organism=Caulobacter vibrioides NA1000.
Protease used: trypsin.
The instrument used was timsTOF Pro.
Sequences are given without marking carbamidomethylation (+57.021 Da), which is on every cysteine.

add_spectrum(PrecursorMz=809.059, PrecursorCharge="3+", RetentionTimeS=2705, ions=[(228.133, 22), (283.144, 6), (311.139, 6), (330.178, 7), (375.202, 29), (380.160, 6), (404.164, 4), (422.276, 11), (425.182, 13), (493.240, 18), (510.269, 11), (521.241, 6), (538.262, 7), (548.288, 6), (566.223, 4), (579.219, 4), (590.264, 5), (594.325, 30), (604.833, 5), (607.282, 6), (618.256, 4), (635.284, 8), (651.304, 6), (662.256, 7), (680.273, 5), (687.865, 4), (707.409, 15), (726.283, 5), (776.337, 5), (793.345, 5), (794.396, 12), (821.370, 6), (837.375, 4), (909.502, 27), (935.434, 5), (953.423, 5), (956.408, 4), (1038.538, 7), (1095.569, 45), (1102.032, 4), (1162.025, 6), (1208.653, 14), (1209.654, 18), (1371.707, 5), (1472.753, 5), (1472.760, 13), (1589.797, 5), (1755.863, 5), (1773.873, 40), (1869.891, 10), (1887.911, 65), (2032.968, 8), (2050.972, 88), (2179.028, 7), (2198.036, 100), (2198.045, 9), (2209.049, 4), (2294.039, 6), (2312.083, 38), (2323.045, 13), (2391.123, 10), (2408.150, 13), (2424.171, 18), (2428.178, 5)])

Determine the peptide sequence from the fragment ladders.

The precursor at m/z 809.059 with charge 3+ has a neutral mass of 2424.155 Da.

The y-ion series, read from the C-terminus, with a start of 19.018 (water plus a proton):
y(n) 422.276: +403.258 = residues not identified by this step
y(n) 594.325: +172.049 = a gap, perhaps D + G
y(n) 707.409: +113.084 = L/I
y(n) 909.502: +202.093 = a gap, perhaps A + M, or T + T
y(n) 1038.538: +129.036 = E
y(n) 1095.569: +57.031 = G
y(n) 1208.653: +113.084 = L/I
y(n) 1371.707: +163.054 = Y
y(n) 1472.760: +101.053 = T
y(n) 1773.873: +301.113 = a gap, perhaps D + W
y(n) 1887.911: +114.038 = N
y(n) 2050.972: +163.061 = Y
y(n) 2198.045: +147.073 = F
y(n) 2312.083: +114.038 = N
From the last y ion up to MH+: 113.08 = L/I

b series from the N-terminal end, starting value H+ (1.007):
b2 228.133: +227.126 = a gap, perhaps A + R, or L/I + N, or Q + V
b3 375.202: +147.069 = F
b4 538.262: +163.060 = Y
b(n) 953.423: +415.161 = residues not identified by this step

Combined: LNFYN{301.113}TYLGE{202.093}L{172.049}{403.258}. These steps give only the mass of each gap. I and L are not distinguished.

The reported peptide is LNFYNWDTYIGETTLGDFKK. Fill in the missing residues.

WD weighs 301.106, for the gap of 301.113.
TT weighs 202.095, for the gap of 202.093.
GD weighs 172.048, for the gap of 172.049.
FKK weighs 403.258, for the gap of 403.258.
Calculated mass 2424.164 Da; observed 2424.155 Da.

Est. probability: 99%
Explained peaks: 2050.972 = y17 | 1887.911 = y16 | 1095.569 = y10 | 1773.873 = y15 | 2312.083 = y19 | 594.325 = y5 | 375.202 = b3 | 909.502 = y8 | 228.133 = b2 | 1209.654 = y11 iso1 | 707.409 = y6 | 1208.653 = y11 | 1472.760 = y13 | 425.182 = internal-NFY | 794.396 = y14++ | 510.269 = a4 | 422.276 = y3 | 1869.891 = y16-H2O | 2198.045 = y18 | 635.284 = b5-NH3 | 2032.968 = y17-H2O | 538.262 = b4 | 1038.538 = y9 | 821.370 = b6-NH3 | 521.241 = b4-NH3 | 311.139 = internal-FY | 548.288 = y10++ | 283.144 = internal-FY-CO | 1755.863 = y15-H2O | 1371.707 = y12 | 953.423 = b7 | 604.833 = y11++ | 579.219 = internal-YNWD | 566.223 = internal-WDTY